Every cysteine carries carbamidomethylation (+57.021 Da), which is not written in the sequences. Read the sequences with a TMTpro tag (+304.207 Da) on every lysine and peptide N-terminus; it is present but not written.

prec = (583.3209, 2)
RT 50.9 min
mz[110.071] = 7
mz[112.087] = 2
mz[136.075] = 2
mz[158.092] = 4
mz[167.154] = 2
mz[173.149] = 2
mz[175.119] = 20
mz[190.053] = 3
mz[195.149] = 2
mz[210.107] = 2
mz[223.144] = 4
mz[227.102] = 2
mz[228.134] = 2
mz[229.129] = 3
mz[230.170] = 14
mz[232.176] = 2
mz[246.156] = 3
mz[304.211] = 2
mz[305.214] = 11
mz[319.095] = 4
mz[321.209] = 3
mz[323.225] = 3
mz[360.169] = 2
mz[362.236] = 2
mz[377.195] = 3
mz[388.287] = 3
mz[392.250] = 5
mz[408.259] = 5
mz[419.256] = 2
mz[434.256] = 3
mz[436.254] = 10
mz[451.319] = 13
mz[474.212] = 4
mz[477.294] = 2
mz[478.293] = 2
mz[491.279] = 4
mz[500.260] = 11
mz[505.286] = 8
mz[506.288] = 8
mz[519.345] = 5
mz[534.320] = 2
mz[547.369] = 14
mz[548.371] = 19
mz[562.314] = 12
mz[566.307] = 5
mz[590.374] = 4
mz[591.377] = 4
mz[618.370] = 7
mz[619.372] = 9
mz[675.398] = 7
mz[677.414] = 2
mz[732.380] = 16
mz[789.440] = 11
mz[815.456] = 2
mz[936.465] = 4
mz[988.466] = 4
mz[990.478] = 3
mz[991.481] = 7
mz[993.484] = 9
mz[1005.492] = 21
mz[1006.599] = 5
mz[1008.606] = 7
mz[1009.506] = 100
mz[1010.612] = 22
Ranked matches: {"EGALNMAR": "99%"}
Molecular formula: C42[13C]7H85N13[15N]2O15S | Mass error: +2.3 ppm | Share of listed intensity explained: 22% | Bond coverage: 7 of 7 | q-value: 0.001 | Species: Mus musculus | Precursor neutral mass: 1164.627 Da
Peak annotations:
mz[110.071] = 7 (unknown)
mz[112.087] = 2 (imm(R-NH3))
mz[136.075] = 2 (unknown)
mz[158.092] = 4 (y1-NH3)
mz[167.154] = 2 (unknown)
mz[173.149] = 2 (unknown)
mz[175.119] = 20 (y1)
mz[190.053] = 3 (unknown)
mz[195.149] = 2 (unknown)
mz[210.107] = 2 (unknown)
mz[223.144] = 4 (unknown)
mz[227.102] = 2 (unknown)
mz[228.134] = 2 (unknown)
mz[229.129] = 3 (y2-NH3)
mz[230.170] = 14 (unknown)
mz[232.176] = 2 (unknown)
mz[246.156] = 3 (y2)
mz[304.211] = 2 (unknown)
mz[305.214] = 11 (whole tag)
mz[319.095] = 4 (unknown)
mz[321.209] = 3 (unknown)
mz[323.225] = 3 (unknown)
mz[360.169] = 2 (y3-NH3)
mz[362.236] = 2 (unknown)
mz[377.195] = 3 (y3)
mz[388.287] = 3 (unknown)
mz[392.250] = 5 (unknown)
mz[408.259] = 5 (unknown)
mz[419.256] = 2 (unknown)
mz[434.256] = 3 (b1)
mz[436.254] = 10 (unknown)
mz[451.319] = 13 (unknown)
mz[474.212] = 4 (y4-NH3)
mz[477.294] = 2 (unknown)
mz[478.293] = 2 (unknown)
mz[491.279] = 4 (b2)
mz[500.260] = 11 (unknown)
mz[505.286] = 8 (unknown)
mz[506.288] = 8 (unknown)
mz[519.345] = 5 (unknown)
mz[534.320] = 2 (a3)
mz[547.369] = 14 (unknown)
mz[548.371] = 19 (unknown)
mz[562.314] = 12 (b3)
mz[566.307] = 5 (unknown)
mz[590.374] = 4 (unknown)
mz[591.377] = 4 (unknown)
mz[618.370] = 7 (unknown)
mz[619.372] = 9 (unknown)
mz[675.398] = 7 (b4)
mz[677.414] = 2 (unknown)
mz[732.380] = 16 (y7)
mz[789.440] = 11 (b5)
mz[815.456] = 2 (unknown)
mz[936.465] = 4 (unknown)
mz[988.466] = 4 (unknown)
mz[990.478] = 3 (unknown)
mz[991.481] = 7 (unknown)
mz[993.484] = 9 (unknown)
mz[1005.492] = 21 (unknown)
mz[1006.599] = 5 (unknown)
mz[1008.606] = 7 (unknown)
mz[1009.506] = 100 (unknown)
mz[1010.612] = 22 (unknown)

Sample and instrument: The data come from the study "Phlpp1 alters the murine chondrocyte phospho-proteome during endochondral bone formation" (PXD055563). The origin of the sample is Mus musculus. Experimental condition: material: chondrocytes; extract: total protein (unenriched); fraction: 10. Enzymatic digestion was performed using trypsin. Instrument = Orbitrap Fusion Lumos.